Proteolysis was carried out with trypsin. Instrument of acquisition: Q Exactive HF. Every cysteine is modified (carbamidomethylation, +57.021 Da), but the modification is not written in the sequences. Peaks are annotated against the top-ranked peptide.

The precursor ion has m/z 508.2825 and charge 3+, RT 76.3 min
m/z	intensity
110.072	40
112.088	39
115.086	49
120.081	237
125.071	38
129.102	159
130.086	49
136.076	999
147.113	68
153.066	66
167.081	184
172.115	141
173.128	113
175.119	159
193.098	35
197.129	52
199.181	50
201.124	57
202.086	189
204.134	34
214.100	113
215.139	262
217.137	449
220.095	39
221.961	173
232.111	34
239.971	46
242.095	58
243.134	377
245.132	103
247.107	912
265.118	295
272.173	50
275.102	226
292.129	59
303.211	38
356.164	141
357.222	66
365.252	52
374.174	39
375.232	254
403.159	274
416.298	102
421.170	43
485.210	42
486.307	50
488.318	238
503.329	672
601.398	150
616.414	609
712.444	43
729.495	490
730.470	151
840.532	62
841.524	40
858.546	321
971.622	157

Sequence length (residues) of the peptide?
Residue count: 12.

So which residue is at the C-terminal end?
K, lysine.

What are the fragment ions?
147.113 is y1 +K | 303.211 is y2 +R | 416.298 is y3 +L | 503.329 is y4 +S | 616.414 is y5 +L | 729.495 is y6 +L | 365.252 is y6^2 | 858.546 is y7 +E | 971.622 is y8 +L | 421.170 is b3 +EYQ | 129.102 is y1-H2O | 130.086 is y1-NH3 | 840.532 is y7-H2O | 841.524 is y7-NH3 | 275.102 is b2-H2O | 403.159 is b3-H2O | 265.118 is a2 | 173.128 is int LS-CO | 201.124 is int LS | 215.139 is int LE-CO | 217.137 is int ML-CO | 243.134 is int LE | 245.132 is int ML | 292.129 is int YQ | 356.164 is int MLE-H2O | 357.222 is int SLR | 374.174 is int MLE | 112.088 is immonium R-NH3 | 136.076 is immonium Y

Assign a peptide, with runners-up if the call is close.
#1 EYQMLELLSLRK (confident, 99%)